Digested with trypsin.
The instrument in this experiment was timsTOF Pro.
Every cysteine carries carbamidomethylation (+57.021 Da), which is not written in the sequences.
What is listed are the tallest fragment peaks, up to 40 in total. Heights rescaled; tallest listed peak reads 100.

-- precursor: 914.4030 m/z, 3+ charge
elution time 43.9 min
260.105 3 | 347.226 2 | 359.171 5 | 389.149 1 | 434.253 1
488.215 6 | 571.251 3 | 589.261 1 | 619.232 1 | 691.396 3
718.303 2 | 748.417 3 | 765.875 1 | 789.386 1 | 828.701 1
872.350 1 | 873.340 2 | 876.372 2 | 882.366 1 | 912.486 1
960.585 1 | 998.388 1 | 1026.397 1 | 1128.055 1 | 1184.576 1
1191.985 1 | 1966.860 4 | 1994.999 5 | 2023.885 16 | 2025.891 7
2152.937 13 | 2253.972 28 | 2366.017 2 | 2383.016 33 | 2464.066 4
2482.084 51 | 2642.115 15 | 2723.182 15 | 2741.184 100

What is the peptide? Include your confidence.
VCVETEGDCYTDKGESYGGTVSVTK (very high, 99%)

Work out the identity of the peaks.
precursor at 2741.184 | y23 at 2482.084 | y22 at 2383.016 | y21 at 2253.972 | y19 at 2023.885 | y24 at 2642.115 | y20 at 2152.937 | b4 at 488.215 | b3 at 359.171 | y23-H2O at 2464.066 | y18 at 1966.860 | y8 at 748.417 | y7 at 691.396 | b2 at 260.105 | b5-H2O at 571.251 | y3 at 347.226 | b6 at 718.303 | b5 at 589.261 | y12 at 1184.576 | b15++ at 872.350 | int(CVE) at 389.149

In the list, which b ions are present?
b2, b3, b4, b5, b6 and b15.

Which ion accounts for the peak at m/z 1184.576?
Assignment for m/z 1184.576: y12, i.e. the last 12 residues (GESYGGTVSVTK), charge 1+.

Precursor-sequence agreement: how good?
Calc. m/z 914.4021, error +1.0 ppm.

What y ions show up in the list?
y3, y7, y8, y12, y18, y19, y20, y21, y22, y23 and y24.